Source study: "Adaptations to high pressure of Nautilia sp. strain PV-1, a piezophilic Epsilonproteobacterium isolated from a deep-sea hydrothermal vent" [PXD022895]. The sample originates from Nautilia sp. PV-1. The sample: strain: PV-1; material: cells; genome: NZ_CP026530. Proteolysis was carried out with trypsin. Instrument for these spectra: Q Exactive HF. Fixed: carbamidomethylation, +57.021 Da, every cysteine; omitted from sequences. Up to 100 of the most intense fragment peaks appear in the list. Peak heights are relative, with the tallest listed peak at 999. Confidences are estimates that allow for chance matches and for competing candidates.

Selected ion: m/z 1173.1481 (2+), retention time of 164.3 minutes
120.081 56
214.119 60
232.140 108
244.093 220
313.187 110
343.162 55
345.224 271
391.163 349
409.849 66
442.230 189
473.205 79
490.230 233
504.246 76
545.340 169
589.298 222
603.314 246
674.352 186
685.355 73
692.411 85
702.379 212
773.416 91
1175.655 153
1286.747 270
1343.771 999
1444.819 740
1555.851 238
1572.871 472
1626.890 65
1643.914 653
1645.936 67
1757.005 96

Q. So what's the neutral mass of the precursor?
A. Multiplying (m/z − 1.00728) by 2 gives a neutral mass of 2344.282 Da.

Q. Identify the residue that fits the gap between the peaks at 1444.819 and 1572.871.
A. The distance between the peaks is 128.052, which fits the residue mass of glutamine (Q), 128.059.

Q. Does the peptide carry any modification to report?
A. No reportable modification.

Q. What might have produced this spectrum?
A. VVNEFLAQTGLPAEALFTVLGR
Confidence: 0.99

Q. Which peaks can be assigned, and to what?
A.
- y13, 1343.771
- y14, 1444.819
- y16, 1643.914
- y15, 1572.871
- int(NEF), 391.163
- y3, 345.224
- y12, 1286.747
- y15-NH3, 1555.851
- int(VNEF), 490.230
- b5, 589.298
- int(NE), 244.093
- b6, 702.379
- b4, 442.230
- y5, 545.340
- b3, 313.187
- y2, 232.140
- y17, 1757.005
- b7, 773.416
- y6, 692.411
- int(NEFL), 504.246
- b6-NH3, 685.355
- y16-NH3, 1626.890
- int(VN), 214.119
- imm(F), 120.081
- int(VNE), 343.162